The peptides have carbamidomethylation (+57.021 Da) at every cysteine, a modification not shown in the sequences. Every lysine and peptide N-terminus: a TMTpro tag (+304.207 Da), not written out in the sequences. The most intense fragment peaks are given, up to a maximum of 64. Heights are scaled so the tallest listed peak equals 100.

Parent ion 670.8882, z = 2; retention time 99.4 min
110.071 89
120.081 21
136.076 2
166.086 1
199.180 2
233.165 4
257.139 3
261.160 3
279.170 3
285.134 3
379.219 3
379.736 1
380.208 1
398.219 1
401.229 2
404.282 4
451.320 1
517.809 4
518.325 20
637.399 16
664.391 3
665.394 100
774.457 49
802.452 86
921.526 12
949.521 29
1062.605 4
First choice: VNFHFILF [0.99]
Modified residues: only the fixed ones; Molecular formula: C62[13C]7H98N12[15N]2O13; Monoisotopic mass: 1339.7613 Da; Matched intensity: 95%; Backbone bonds with an ion: 7 of 7; Protein's organism: Rattus norvegicus; Measured neutral mass: 1339.762 Da; Peptide ends: one end was not made by the enzyme; Residues the ladder does not order: none
Peak annotations:
166.09	y_1
279.17	y_2
404.28	b_1
518.33	b_2
665.39	b_3
802.45	b_4
949.52	b_5
1062.61	b_6
261.16	y_2-H2O
637.40	a_3
774.46	a_4
921.53	a_5
257.14	internal-FH-CO
285.13	internal-FH
398.22	internal-HFI
110.07	H immonium
120.08	F immonium

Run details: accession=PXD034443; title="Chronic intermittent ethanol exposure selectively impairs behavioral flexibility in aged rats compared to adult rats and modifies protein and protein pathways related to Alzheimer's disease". The sample was prepared from Rattus norvegicus. The sample: material: hippocampus; time: young adult (8 weeks old at start); tmt mix: ethanol gavage and water gavage rats; fraction: 24. The sample was digested using trypsin. Acquired on Q Exactive HF.